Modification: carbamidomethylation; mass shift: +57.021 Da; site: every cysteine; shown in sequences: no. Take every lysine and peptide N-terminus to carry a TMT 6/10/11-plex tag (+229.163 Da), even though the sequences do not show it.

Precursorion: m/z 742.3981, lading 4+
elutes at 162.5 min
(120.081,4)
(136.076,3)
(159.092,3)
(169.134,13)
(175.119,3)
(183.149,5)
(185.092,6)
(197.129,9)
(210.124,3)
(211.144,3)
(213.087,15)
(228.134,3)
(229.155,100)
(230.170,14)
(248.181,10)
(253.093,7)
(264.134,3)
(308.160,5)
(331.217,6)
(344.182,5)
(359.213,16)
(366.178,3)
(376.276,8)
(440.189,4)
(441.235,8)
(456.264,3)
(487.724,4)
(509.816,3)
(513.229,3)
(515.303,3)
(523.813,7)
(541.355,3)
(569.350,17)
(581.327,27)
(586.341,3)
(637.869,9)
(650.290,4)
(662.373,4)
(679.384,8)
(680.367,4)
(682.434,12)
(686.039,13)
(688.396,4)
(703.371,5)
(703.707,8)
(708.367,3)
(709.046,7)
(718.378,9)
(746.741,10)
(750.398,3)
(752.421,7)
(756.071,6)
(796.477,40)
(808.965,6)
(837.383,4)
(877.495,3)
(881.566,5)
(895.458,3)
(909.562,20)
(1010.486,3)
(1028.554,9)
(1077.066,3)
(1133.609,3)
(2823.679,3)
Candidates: {"EPILNIHDLTQIHSDM[Oxidation]NLPVPDPI": 0.75, "EPILNIHDLTQIHSDMNLP[Oxidation]VPDPI": 0.15}
Positional isomers that this scan does not fully resolve.
Fragment assignments for the first candidate:
229.155  y2
344.182  y3
441.235  y4
359.213  b1
456.264  b2
569.350  b3
682.434  b4
796.477  b5
909.562  b6
523.813  b7^2
581.327  b8^2
637.869  b9^2
688.396  b10^2
752.421  b11^2
808.965  b12^2
877.495  b13^2
211.144  y2-18
515.303  b7-17^2
679.384  b10-18^2
331.217  a1
541.355  a3
881.566  a6
169.134  int. PV-28
185.092  int. PD-28
197.129  int. PV
213.087  int. PD
228.134  int. LN
253.093  int. HD
366.178  int. IHD
230.170  cleaved tag

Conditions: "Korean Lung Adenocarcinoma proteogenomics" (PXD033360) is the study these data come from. Organism(s): Homo sapiens. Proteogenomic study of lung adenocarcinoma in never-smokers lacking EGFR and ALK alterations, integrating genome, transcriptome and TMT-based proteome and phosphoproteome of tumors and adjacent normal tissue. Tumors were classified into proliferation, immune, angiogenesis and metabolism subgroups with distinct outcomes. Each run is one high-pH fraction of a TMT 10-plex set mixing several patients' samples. Sample details: material: lung tissue; clinical group: never-smoker lung adenocarcinoma without EGFR or ALK alteration; extract: tryptic peptides, high-pH reversed-phase fraction, global proteome; fraction: 16. Protein digestion was performed with trypsin. Which instrument and fragmentation? Q Exactive and HCD.